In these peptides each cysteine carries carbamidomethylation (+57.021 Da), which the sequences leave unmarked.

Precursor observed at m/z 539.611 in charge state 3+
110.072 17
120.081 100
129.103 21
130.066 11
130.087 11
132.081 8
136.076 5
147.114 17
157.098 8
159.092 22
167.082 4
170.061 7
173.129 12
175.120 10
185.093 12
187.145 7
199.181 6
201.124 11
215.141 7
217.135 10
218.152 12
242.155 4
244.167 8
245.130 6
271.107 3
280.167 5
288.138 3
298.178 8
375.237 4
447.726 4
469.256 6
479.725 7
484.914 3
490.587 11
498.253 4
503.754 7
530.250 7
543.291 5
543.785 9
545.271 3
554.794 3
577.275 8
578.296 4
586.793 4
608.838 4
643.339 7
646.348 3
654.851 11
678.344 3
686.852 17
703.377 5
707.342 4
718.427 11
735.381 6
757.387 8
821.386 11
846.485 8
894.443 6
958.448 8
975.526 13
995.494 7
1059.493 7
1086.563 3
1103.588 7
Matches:
  FPSLLTHNENM(ox)VAK (confident)
Calculated mass: 1615.8028 Da
Share of listed intensity explained: 68%
Backbone bonds with an ion: 11 of 13
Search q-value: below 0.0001
Neutral mass: 1615.811 Da
Residues whose order the peaks leave open: N10-V12
Matched peaks:
mz,ion
110.07,Imm-H
120.08,Imm-F
129.10,y1-18
130.09,y1-17
147.11,y1
157.10,internal PS-28
167.08,internal PS-18
185.09,internal PS
187.15,internal LT-28
201.12,y2-17
215.14,internal LT
217.14,a2
218.15,y2
245.13,b2
280.17,internal PSL-18
298.18,internal PSL
447.73,y8-64^2+
479.73,y8^2+
490.59,y13^3+
498.25,y9-64^2+
530.25,y9^2+
554.79,y10-64^2+
578.30,y5
586.79,y10^2+
643.34,y11^2+
654.85,y12-64^2+
678.34,y12-17^2+
686.85,y12^2+
703.38,y13-64^2+
707.34,y6
735.38,y13^2+
757.39,y7-64
821.39,y7
894.44,y8-64
958.45,y8
995.49,y9-64
1059.49,y9

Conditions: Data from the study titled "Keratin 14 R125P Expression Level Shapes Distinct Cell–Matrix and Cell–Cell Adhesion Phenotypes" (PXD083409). Sample source (organism): Homo sapiens. Sample details: material: integrin adhesion complexes from keratinocytes; time: 72 h culture; extract: DTBP-crosslinked integrin adhesion complex isolation, in-gel trypsin digestion. Proteolysis was carried out with trypsin. Acquisition instrument: Q Exactive HF.